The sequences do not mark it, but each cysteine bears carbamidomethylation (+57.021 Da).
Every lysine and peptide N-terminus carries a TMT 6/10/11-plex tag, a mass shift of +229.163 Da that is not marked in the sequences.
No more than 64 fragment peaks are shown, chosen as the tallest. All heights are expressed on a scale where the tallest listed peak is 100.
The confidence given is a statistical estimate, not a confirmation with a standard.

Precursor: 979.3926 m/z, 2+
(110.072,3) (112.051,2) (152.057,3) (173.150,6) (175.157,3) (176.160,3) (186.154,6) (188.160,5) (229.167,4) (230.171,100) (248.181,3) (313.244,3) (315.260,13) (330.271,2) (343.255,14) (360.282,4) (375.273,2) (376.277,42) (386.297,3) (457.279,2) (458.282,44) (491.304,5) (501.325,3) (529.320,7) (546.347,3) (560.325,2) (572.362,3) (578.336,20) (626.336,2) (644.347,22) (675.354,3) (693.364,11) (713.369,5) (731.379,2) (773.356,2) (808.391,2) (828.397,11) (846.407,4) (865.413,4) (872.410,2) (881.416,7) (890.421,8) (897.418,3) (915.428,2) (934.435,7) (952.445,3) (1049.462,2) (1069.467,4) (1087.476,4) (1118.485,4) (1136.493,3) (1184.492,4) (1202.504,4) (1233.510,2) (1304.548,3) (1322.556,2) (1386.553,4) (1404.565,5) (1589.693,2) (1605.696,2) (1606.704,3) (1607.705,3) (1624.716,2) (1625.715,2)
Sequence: LDADS[Phospho]DS[Phospho]GDDSDK (prob. 99%)
Mods: phosphorylation on S5 and phosphorylation on S7; Chemical formula: C66[13C]8H120N16[15N]2O39P2; Monoisotopic mass: 1956.7644 Da; Matched intensity: 69%; Bonds covered: 10 of 12; Measured neutral mass: 1956.771 Da; Stretches of unproven order: S5-S7
Identified fragments: whole tag 230.17; a1 315.26; b1 343.26; y1 376.28; b2 458.28; y2 491.30; a3 501.33; b3 529.32; y3-H2O 560.33; y3 578.34; b4-H2O 626.34; b4 644.35; y4-H2O 675.35; y4 693.36; b5-H3PO4 713.37; y5 808.39; b6-H3PO4 828.40; y6 865.41; y7-H3PO4 934.44; y8-H3PO4 1049.46

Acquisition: The sample derives from Mus musculus. Recorded for this sample: strain: C57BL/6J; material: pancreatic islets.